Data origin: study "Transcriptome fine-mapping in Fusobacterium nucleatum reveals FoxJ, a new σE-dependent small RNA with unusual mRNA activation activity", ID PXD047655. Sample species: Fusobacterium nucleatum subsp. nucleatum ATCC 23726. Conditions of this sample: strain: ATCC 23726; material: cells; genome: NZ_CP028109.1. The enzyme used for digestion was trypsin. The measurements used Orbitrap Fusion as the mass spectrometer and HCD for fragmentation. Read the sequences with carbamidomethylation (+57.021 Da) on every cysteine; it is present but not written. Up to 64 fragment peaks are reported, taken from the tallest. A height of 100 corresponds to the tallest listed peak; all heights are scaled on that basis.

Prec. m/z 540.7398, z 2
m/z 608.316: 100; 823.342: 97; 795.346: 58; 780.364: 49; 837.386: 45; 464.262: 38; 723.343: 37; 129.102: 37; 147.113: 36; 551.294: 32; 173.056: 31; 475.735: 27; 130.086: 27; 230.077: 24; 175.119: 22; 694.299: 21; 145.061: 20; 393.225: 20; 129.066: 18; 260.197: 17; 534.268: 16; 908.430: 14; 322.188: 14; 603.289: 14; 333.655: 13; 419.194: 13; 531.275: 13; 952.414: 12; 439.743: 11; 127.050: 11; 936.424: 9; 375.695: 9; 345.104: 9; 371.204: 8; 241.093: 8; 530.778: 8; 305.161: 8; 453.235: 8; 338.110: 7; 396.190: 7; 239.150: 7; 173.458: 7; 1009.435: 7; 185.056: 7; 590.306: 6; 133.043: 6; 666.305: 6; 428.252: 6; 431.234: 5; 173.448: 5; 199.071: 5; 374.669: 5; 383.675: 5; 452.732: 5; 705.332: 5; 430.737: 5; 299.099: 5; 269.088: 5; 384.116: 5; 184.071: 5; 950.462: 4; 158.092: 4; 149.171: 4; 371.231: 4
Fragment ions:
175.119 → y1
322.188 → y2
393.225 → y3
464.262 → y4
551.294 → y5
608.316 → y6
723.343 → y7
780.364 → y8
837.386 → y9
419.194 → y9(2+)
952.414 → y10
1009.435 → y11
129.066 → b2
158.092 → y1-NH3
305.161 → y2-NH3
534.268 → y5-NH3
590.306 → y6-H2O
705.332 → y7-H2O
127.050 → internal GS-H2O
145.061 → internal GS
173.056 → internal GN[Deamidated]
230.077 → internal GN[Deamidated]G
345.104 → internal N[Deamidated]GGD
Likeliest peptide: AGN[Deamidated]GGDGSAAFR - 0.99
Elemental formula: C43H65N15O18
Theoretical neutral mass: 1079.4632 Da
Precursor error: +1.7 ppm
Explained intensity: 49%